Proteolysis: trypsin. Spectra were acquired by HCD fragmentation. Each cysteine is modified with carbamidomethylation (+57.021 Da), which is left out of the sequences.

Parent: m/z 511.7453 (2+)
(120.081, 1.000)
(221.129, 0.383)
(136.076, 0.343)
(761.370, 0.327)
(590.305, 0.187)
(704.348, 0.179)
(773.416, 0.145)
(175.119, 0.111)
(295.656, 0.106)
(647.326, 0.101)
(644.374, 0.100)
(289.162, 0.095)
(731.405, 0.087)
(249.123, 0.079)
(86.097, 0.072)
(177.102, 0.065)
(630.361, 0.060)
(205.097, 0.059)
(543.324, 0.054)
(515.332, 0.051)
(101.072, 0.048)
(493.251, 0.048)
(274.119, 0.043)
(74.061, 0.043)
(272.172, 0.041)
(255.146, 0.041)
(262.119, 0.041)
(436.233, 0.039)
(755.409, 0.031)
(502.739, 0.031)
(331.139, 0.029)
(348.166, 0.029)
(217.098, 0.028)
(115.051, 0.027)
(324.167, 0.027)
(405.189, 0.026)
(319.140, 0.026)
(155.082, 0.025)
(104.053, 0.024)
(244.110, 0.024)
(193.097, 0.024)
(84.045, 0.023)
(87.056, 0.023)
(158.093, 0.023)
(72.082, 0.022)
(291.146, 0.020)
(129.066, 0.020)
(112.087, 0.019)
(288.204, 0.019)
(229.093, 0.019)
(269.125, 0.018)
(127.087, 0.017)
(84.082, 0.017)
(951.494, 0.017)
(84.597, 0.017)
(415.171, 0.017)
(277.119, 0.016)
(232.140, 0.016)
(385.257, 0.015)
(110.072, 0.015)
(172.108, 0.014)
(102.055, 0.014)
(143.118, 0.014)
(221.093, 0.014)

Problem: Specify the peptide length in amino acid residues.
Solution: The peptide has 12 residues.

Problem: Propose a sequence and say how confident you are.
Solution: {"GGFGGGPGFGGR": "99%"}

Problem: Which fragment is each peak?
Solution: 87.056: a2; 112.087: imm(R-NH3); 115.051: b2; 120.081: imm(F); 127.087: GP-CO internal; 155.082: GP internal; 158.093: y1-NH3; 175.119: y1; 177.102: GF-CO internal; 205.097: GF internal; 232.140: y2; 244.110: b3-H2O; 262.119: b3; 269.125: GGGP internal; 289.162: y3; 291.146: a4; 295.656: y6^2+; 319.140: b4; 324.167: y7^2+; 415.171: b6-H2O; 436.233: y4; 493.251: y5; 502.739: precursor-H2O^2+; 590.305: y6; 647.326: y7; 704.348: y8; 761.370: y9
Probably mixed in: TFETGTLPR, 2+, precursor 511.27. Ions: 249.123: b2; 272.172: y2; 385.257: y3; 543.324: y5; 644.374: y6; 773.416: y7